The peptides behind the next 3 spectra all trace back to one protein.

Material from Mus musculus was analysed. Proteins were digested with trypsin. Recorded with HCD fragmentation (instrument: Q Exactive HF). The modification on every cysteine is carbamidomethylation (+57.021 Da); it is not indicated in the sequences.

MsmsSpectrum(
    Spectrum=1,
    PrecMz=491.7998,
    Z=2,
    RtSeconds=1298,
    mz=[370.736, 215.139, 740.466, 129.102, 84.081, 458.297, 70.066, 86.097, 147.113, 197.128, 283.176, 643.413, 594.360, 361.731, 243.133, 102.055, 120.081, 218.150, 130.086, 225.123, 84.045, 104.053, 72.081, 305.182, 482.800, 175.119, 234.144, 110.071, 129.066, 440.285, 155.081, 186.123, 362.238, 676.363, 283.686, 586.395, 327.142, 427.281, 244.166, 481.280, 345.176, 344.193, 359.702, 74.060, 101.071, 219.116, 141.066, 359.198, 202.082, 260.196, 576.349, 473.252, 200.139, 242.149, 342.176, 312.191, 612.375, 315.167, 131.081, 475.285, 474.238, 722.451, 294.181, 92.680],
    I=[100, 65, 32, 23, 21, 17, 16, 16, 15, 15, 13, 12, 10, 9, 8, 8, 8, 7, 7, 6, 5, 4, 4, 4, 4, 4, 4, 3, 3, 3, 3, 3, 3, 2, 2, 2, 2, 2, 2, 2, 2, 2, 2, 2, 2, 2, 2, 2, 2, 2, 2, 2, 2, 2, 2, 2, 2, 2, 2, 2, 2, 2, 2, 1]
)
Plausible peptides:
- ELPGKPTIK (prob. 99%)
Identified fragments: 147.113 [y1 +K] | 260.196 [y2 +I] | 458.297 [y4 +PT] | 586.395 [y5 +K] | 643.413 [y6 +G] | 740.466 [y7 +P] | 370.736 [y7++] | 427.281 [y8++ +L] | 243.133 [b2 +EL] | 129.102 [y1-H2O] | 130.086 [y1-NH3] | 440.285 [y4-H2O] | 722.451 [y7-H2O] | 361.731 [y7-H2O++] | 225.123 [b2-H2O] | 102.055 [a1] | 215.139 [a2] | 312.191 [a3] | 482.800 [parent-H2O++] | 155.081 [internal PG] | 186.123 [internal GK] | 283.176 [internal PGK] | 481.280 [internal PGKPT] | 594.360 [internal PGKPTI] | 70.066 [imm P] | 74.060 [imm T] | 84.045 [imm E-H2O] | 84.081 [imm K-NH3] | 86.097 [imm L/I]

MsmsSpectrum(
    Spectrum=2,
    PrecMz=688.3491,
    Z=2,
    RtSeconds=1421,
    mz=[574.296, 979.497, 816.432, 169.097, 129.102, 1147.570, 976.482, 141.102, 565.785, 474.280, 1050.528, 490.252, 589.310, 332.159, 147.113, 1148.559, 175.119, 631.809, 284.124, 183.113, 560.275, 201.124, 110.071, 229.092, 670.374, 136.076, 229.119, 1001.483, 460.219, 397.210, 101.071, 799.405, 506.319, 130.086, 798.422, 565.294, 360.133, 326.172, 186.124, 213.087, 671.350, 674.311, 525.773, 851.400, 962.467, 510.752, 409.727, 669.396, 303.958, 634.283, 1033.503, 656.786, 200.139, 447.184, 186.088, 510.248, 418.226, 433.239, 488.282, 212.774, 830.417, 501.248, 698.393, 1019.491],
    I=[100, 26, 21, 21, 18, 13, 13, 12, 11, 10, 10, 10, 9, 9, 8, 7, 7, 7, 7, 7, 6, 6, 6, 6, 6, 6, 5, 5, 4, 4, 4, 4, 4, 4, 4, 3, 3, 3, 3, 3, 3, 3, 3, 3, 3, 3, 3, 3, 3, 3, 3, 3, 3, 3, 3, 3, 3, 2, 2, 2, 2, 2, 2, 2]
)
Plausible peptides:
- LDPAYQVDRGNK (prob. 99%)
Identified fragments: 147.113 [y1 +K] | 474.280 [y4 +RGN] | 589.310 [y5 +D] | 816.432 [y7 +QV] | 979.497 [y8 +Y] | 490.252 [y8++] | 1050.528 [y9 +A] | 525.773 [y9++] | 1147.570 [y10 +P] | 574.296 [y10++] | 631.809 [y11++ +D] | 229.119 [b2 +LD] | 326.172 [b3 +P] | 397.210 [b4 +A] | 560.275 [b5 +Y] | 129.102 [y1-H2O] | 130.086 [y1-NH3] | 670.374 [y6-H2O] | 671.350 [y6-NH3] | 798.422 [y7-H2O] | 799.405 [y7-NH3] | 962.467 [y8-NH3] | 1033.503 [y9-NH3] | 565.294 [y10-H2O++] | 565.785 [y10-NH3++] | 201.124 [a2] | 141.102 [internal PA-CO] | 169.097 [internal PA] | 213.087 [internal DP] | 284.124 [internal DPA] | 332.159 [internal PAY] | 447.184 [internal DPAY] | 460.219 [internal PAYQ] | 674.311 [internal PAYQVD] | 101.071 [imm Q] | 136.076 [imm Y]

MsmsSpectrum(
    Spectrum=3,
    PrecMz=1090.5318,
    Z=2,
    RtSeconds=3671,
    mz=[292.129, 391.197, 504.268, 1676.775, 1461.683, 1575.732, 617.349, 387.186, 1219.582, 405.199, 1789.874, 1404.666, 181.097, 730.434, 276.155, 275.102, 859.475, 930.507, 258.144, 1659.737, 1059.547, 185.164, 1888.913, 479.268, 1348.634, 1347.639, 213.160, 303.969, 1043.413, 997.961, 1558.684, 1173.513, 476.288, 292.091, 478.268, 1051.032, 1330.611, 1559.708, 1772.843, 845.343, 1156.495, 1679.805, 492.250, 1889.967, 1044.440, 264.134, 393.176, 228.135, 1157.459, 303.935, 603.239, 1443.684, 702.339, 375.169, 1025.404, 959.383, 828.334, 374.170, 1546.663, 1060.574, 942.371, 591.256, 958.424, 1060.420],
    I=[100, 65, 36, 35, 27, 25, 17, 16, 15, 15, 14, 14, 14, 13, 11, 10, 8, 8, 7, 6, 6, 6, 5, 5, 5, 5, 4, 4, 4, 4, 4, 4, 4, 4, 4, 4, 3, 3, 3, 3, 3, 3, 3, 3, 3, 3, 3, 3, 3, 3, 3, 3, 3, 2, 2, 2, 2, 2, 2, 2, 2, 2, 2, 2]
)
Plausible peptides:
- YQVITNGGQCEAELIVEEK (prob. 99%)
Identified fragments: 276.155 [y2 +EK] | 405.199 [y3 +E] | 504.268 [y4 +V] | 617.349 [y5 +I] | 730.434 [y6 +L] | 859.475 [y7 +E] | 930.507 [y8 +A] | 1059.547 [y9 +E] | 1219.582 [y10 +C] | 1347.639 [y11 +Q] | 1404.666 [y12 +G] | 1461.683 [y13 +G] | 1575.732 [y14 +N] | 1789.874 [y16 +IT] | 1888.913 [y17 +V] | 292.129 [b2 +YQ] | 391.197 [b3 +V] | 1676.775 [b15] | 258.144 [y2-H2O] | 387.186 [y3-H2O] | 1330.611 [y11-NH3] | 1443.684 [y13-H2O] | 1558.684 [y14-NH3] | 1772.843 [y16-NH3] | 275.102 [b2-NH3] | 374.170 [b3-NH3] | 702.339 [b6-NH3] | 1546.663 [b14-NH3] | 264.134 [a2] | 185.164 [internal VI-CO] | 213.160 [internal VI] | 228.135 [internal QV] | 1348.634 [y11 M+1]

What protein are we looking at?
Myosin-binding protein C, fast-type (Mybpc2, Q5XKE0).

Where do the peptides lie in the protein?
ELPGKPTIK (75-83), LDPAYQVDRGNK (257-268), YQVITNGGQCEAELIVEEK (414-432).

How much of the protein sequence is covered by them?
Covered: 40 of 1136 residues = 4%.